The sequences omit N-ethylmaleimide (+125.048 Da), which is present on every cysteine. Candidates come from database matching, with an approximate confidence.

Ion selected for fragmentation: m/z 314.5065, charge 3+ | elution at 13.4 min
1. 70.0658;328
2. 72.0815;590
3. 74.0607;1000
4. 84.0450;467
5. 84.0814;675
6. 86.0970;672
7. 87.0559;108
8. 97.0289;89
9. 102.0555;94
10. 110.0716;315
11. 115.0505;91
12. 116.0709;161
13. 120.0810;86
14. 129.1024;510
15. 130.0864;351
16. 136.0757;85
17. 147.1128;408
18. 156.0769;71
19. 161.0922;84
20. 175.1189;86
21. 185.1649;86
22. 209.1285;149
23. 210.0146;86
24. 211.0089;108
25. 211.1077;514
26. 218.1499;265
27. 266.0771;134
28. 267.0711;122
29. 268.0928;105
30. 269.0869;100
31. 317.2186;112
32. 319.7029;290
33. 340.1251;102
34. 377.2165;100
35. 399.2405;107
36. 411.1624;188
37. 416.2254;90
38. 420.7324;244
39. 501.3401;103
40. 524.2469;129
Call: TSDHAIVAK
Est. probability: 99%
Modifications: none | Chemical formula: C40H68N12O14 | Calculated monoisotopic mass: 940.4978 Da | Precursor error: -0.1 ppm | Bonds covered: 7 of 8 | Source protein: Twitchin (unc-22, Q23551) | Residues: 3743-3751 | Organism: Caenorhabditis elegans | Observed mass: 940.498 Da | Cleavage: one end was not made by the enzyme | Residues the ladder does not order: A5-I6
Fragment matches:
1. 70.0658;328 ?
2. 72.0815;590 imm(V)
3. 74.0607;1000 y1(2+)
4. 84.0450;467 ?
5. 84.0814;675 imm(K-NH3)
6. 86.0970;672 imm(L/I)
7. 87.0559;108 ?
8. 97.0289;89 ?
9. 102.0555;94 ?
10. 110.0716;315 imm(H)
11. 115.0505;91 ?
12. 116.0709;161 ?
13. 120.0810;86 ?
14. 129.1024;510 y1-H2O
15. 130.0864;351 y1-NH3
16. 136.0757;85 ?
17. 147.1128;408 y1
18. 156.0769;71 ?
19. 161.0922;84 a2
20. 175.1189;86 ?
21. 185.1649;86 ?
22. 209.1285;149 ?
23. 210.0146;86 ?
24. 211.0089;108 ?
25. 211.1077;514 ?
26. 218.1499;265 y2
27. 266.0771;134 ?
28. 267.0711;122 ?
29. 268.0928;105 ?
30. 269.0869;100 ?
31. 317.2186;112 y3
32. 319.7029;290 y6(2+)
33. 340.1251;102 internal SDH
34. 377.2165;100 y7(2+)
35. 399.2405;107 ?
36. 411.1624;188 internal SDHA
37. 416.2254;90 ?
38. 420.7324;244 y8(2+)
39. 501.3401;103 y5
40. 524.2469;129 ?

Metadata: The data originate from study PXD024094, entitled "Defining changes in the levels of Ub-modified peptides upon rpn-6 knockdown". The origin of the sample is Caenorhabditis elegans. Study of how proteasome loss changes ubiquitinated peptides in young adult Caenorhabditis elegans. Day-5 adult worms were fed control vector RNAi or rpn-6 RNAi, and diGly-modified peptides were enriched and quantified label-free. Sample details: material: whole worms; genotype: wild type; time: day 5 of adulthood; extract: diGly (K-ε-GG) peptide enrichment; treatment: vector RNAi (control). Protein digestion was performed with trypsin. For these measurements the instrument was Q Exactive HF and fragmentation was done by HCD.